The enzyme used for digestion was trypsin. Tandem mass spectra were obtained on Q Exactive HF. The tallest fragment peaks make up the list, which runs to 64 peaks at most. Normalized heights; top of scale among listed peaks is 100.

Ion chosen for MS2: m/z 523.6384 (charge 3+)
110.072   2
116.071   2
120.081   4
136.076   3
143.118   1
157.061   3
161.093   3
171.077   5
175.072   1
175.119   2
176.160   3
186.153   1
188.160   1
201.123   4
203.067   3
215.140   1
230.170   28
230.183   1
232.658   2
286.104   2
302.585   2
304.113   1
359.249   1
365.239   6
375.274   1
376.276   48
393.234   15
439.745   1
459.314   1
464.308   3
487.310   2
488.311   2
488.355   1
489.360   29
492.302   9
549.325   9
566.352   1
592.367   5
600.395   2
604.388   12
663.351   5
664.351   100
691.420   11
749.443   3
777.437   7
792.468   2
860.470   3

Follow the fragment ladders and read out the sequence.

In neutral form, the 3+ precursor at m/z 523.6384 has a mass of 1567.893 Da.

Here is the y series, read from the C-terminus and starting from water plus a proton (19.018):
y1 376.276: +357.258 = K(+229.16)
y2 489.360: +113.084 = L/I
y3 604.388: +115.028 = D
y4 691.420: +87.032 = S
y5 792.468: +101.048 = T
Mass difference, last y ion to MH+: 776.43 = a gap that this step does not resolve

b-ion ladder, read starting at the N-terminus, from a single proton (1.007):
b1 393.234: +392.227 = Y with the terminal +229.16
b2 492.302: +99.068 = V
b3 549.325: +57.023 = G
b4 664.351: +115.026 = D
b5 777.437: +113.086 = L/I

With a calculated mass of 1567.886 Da, [TMT6plex]-YVGDITSDIK[TMT6plex] is the matched peptide. Telling L from I takes more than these masses.

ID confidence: 0.99
Matched peaks: 136.076 -> imm. Y, 175.072 -> internal SD-28, 203.067 -> internal SD, 215.140 -> internal IT, 230.170 -> tag ion, 286.104 -> internal TSD-18, 304.113 -> internal TSD, 359.249 -> y1-17, 365.239 -> a1, 376.276 -> y1, 393.234 -> b1, 464.308 -> a2, 489.360 -> y2, 492.302 -> b2, 549.325 -> b3, 604.388 -> y3, 664.351 -> b4, 691.420 -> y4, 749.443 -> a5, 777.437 -> b5, 792.468 -> y5, 860.470 -> b6-18